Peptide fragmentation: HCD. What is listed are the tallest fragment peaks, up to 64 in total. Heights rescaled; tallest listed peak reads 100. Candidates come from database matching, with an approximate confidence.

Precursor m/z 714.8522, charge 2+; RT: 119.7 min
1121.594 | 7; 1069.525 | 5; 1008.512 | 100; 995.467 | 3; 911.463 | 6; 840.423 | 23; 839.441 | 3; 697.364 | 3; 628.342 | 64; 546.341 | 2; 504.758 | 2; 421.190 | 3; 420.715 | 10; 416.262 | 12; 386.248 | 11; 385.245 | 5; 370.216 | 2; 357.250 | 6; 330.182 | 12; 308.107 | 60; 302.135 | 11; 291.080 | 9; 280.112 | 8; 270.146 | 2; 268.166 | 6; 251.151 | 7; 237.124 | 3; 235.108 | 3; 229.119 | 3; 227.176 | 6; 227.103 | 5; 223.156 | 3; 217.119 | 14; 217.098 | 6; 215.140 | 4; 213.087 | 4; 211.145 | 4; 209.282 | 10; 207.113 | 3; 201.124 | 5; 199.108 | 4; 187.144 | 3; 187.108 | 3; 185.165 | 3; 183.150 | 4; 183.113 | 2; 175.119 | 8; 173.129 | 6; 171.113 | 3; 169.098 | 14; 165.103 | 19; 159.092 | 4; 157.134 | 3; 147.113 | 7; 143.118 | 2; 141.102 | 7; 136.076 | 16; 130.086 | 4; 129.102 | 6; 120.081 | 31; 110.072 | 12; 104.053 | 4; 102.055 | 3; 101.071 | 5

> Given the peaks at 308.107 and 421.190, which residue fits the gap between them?
The interval measures 113.083 and matches leucine or isoleucine (L/I), residue mass 113.084.

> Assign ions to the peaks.
m/z 120.081: immonium F
m/z 141.102: PA-CO internal
m/z 143.118: AV-CO internal
m/z 169.098: PA internal
m/z 171.113: AV internal
m/z 175.119: y1
m/z 183.150: IP-CO internal
m/z 211.145: IP internal
m/z 213.087: PD internal
m/z 280.112: a2
m/z 308.107: b2
m/z 416.262: y4
m/z 420.715: y8++
m/z 421.190: b3
m/z 504.758: y10++
m/z 628.342: y6
m/z 840.423: y8
m/z 911.463: y9
m/z 1008.512: y10
m/z 1121.594: y11

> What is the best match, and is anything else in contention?
FC[Carbamidomethyl]IPAPDPDAVAR
Match confidence: almost certain

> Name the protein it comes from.
Envoplakin (EVPL, Q92817), residues 465 to 477.